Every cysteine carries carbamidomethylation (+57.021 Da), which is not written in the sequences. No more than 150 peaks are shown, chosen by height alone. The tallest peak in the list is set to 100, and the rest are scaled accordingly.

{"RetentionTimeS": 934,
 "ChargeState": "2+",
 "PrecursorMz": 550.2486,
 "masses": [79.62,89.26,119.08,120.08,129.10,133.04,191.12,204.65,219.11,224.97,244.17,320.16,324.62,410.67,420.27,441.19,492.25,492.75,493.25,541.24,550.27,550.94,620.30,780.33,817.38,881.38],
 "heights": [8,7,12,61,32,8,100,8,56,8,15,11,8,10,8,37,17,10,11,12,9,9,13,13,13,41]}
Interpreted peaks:
imm F 120.08
y1-H2O 129.10
imm C(cam) 133.04
a2 191.12
b2 219.11
y2 244.17
b3 320.16
y7^2 441.19
y4 492.25
y4 iso1 493.25
precursor-H2O^2 541.24
y5 620.30
y6 780.33
y7-CH4SO 817.38
y7 881.38
Top candidate: AFTCQTM[Oxidation]PK (0.99)
Mass error: -1.0 ppm
Share of listed intensity explained: 82%
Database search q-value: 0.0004
Species: Psylliodes chrysocephalus
Measured neutral mass: 1098.483 Da

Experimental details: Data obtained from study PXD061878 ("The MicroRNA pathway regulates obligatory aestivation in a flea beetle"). The sample was sourced from Psylliodes chrysocephalus. Recorded for this sample: material: whole body, adult females (pool of 4). Protease: trypsin. Instrument and fragmentation method: Q Exactive, HCD.